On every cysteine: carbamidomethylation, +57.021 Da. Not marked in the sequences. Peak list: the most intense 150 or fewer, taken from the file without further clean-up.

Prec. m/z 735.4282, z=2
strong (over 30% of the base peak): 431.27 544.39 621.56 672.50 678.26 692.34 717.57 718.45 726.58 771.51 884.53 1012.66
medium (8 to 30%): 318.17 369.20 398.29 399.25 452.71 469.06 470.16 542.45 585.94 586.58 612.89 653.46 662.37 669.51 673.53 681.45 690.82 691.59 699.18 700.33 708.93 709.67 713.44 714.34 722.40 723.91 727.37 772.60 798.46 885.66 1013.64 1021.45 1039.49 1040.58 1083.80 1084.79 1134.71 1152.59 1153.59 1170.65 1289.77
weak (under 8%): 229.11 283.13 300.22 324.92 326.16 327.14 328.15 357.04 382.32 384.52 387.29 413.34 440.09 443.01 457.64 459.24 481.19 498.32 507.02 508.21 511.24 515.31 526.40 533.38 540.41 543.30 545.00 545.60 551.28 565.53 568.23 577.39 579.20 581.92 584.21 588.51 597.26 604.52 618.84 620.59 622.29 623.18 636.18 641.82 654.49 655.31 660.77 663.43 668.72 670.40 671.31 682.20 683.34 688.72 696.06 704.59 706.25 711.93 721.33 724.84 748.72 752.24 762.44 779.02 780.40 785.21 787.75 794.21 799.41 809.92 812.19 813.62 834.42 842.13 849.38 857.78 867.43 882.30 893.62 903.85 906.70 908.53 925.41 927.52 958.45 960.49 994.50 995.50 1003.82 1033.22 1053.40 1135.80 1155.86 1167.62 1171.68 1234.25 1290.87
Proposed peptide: DLASAQLVQILHR[Label:13C(6)] [99%]
Molecular formula: C58[13C]6H110N20O19; Error: -2.6 ppm; Matched intensity: 53%; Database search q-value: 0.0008; Residues whose order the peaks leave open: none
Fragment assignments: b2 (229.11) | y2 (318.17) | b4-18 (369.20) | y3 (431.27) | y9(2+) (542.45) | y4 (544.39) | b6-18 (568.23) | y10(2+) (585.94) | y11(2+) (621.56) | y5 (672.50) | y5 isotope (673.53) | y12(2+) (678.26) | precursor-18(2+) (726.58) | y6 (771.51) | y6 isotope (772.60) | b8-18 (780.40) | b8 (798.46) | b8 isotope (799.41) | y7 (884.53) | y7 isotope (885.66) | b9-18 (908.53) | y8 (1012.66) | y8 isotope (1013.64) | b10 (1039.49) | b10 isotope (1040.58) | y9 (1083.80) | y9 isotope (1084.79) | b11-18 (1134.71) | b11-18 isotope (1135.80) | b11 (1152.59) | b11 isotope (1153.59) | y10 (1170.65) | y10 isotope (1171.68) | b12 (1289.77) | b12 isotope (1290.87)

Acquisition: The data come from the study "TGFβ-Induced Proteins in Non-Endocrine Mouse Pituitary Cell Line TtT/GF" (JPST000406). Species: Mus musculus. Sample details: strain: TtT/GF; material: cultured cells; silac mix: vehicle (light) and TGFβ (heavy); fraction: fraction 16. Digestion protease: trypsin. Acquisition was done on LTQ Orbitrap. MS2 resolution: low (0.5 m/z tolerance).